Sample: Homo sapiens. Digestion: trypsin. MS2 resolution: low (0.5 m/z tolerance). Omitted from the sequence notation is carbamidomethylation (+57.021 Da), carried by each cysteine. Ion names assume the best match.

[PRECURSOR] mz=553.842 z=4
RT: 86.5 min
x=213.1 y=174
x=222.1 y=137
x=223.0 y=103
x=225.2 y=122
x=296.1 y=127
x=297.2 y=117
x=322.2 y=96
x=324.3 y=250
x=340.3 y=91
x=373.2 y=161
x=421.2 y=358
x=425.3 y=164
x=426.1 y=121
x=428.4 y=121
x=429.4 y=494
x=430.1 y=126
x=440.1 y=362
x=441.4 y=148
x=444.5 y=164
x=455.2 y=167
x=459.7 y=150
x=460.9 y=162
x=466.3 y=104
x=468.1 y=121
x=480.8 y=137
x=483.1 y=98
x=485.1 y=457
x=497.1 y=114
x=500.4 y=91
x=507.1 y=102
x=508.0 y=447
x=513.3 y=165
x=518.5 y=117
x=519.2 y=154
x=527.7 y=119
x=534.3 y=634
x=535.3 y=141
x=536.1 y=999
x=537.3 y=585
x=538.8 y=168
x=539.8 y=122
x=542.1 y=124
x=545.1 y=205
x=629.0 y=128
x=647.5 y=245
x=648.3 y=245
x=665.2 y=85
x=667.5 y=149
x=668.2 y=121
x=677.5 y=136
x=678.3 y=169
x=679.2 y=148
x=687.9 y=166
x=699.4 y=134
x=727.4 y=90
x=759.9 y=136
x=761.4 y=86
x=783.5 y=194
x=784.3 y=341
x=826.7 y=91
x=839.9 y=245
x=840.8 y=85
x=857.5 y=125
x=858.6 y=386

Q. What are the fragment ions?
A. 322.2 -> y2; 421.2 -> y3; 534.3 -> y4; 647.5 -> y5; 857.5 -> y7; 429.4 -> y7++; 213.1 -> b2; 500.4 -> b9++; 629.0 -> b11++; 678.3 -> b12++; 783.5 -> b14++; 839.9 -> b15++; 535.3 -> y4 isotope

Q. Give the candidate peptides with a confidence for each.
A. IVATLPYIKQEVPIIIVFR
Probability correct: 99%

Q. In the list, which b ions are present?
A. b2, b9, b11, b12, b14 and b15.

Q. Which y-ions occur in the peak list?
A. y2, y3, y4, y5 and y7.

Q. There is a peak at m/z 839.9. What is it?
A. The identity of the m/z 839.9 peak is b15++: the first 15 residues (IVATLPYIKQEVPII), charge 2+.

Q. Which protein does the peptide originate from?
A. DNA-directed RNA polymerase II subunit RPB2 (POLR2B, P30876), residues 256 to 274.